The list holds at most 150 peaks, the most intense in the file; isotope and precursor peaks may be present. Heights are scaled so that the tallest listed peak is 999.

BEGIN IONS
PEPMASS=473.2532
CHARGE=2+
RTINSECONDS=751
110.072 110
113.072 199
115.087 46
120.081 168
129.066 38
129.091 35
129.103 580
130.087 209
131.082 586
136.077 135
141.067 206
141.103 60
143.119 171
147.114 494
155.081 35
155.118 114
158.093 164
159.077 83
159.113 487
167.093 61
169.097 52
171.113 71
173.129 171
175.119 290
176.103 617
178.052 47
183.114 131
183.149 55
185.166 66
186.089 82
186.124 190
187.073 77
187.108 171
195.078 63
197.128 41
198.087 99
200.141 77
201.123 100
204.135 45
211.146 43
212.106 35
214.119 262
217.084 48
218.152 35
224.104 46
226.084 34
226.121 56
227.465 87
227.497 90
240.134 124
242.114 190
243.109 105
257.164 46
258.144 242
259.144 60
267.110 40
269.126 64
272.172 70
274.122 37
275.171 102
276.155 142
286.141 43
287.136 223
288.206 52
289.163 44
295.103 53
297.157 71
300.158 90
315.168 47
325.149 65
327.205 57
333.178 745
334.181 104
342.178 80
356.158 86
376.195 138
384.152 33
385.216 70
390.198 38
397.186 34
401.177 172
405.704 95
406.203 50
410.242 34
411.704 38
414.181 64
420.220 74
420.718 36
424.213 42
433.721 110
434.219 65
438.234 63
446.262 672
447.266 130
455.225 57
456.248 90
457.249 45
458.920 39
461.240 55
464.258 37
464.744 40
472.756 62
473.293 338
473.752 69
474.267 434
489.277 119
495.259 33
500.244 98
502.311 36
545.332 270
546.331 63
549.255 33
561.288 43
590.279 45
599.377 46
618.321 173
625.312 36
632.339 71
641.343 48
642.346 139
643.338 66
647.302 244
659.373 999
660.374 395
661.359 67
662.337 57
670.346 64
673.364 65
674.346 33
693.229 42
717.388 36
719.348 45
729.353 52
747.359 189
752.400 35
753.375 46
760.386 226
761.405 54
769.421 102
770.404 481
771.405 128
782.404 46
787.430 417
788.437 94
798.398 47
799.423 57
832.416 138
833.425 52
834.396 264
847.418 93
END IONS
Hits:
- (+57.02)-TQNVLGEK, probability 0.90
Modified residues: carbamidomethylation on the N-terminus
Chemical formula: C39H68N12O15
Mass error: -0.9 ppm
Bond coverage: 7 of 7
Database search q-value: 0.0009
Explained peaks: 659.37 y6, 333.18 y3, 446.26 y4, 131.08 a1, 129.10 y1-H2O, 147.11 y1, 770.40 y7-NH3, 787.43 y7, 660.37 y6 isotope, 545.33 y5, 214.12 int(NV), 258.14 y2-H2O, 287.14 b2, 130.09 y1-NH3, 186.12 int(NV-CO), 401.18 b3, 143.12 int(LG-CO), 276.16 y2, 642.35 y6-NH3, 447.27 y4 isotope, 771.41 y7-NH3 isotope, 243.11 int(QN), 334.18 y3 isotope, 769.42 y7-H2O, 500.24 b4, 788.44 y7 isotope, 300.16 int(LGE), 159.08 b1, 342.18 int(QNV), 187.07 int(GE), 171.11 int(LG), 385.22 y7-H2O^2, 269.13 b2-H2O, 670.35 b6, 546.33 y5 isotope, 259.14 a2, 327.21 int(NVL), 315.17 y3-H2O, 464.74 p-NH3^2, 384.15 b3-NH3

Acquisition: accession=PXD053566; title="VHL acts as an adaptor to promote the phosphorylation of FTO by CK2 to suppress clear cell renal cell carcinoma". This one is from Homo sapiens. The digesting enzyme was trypsin. The peptide ions were fragmented by HCD; the mass spectrometer was Q Exactive HF.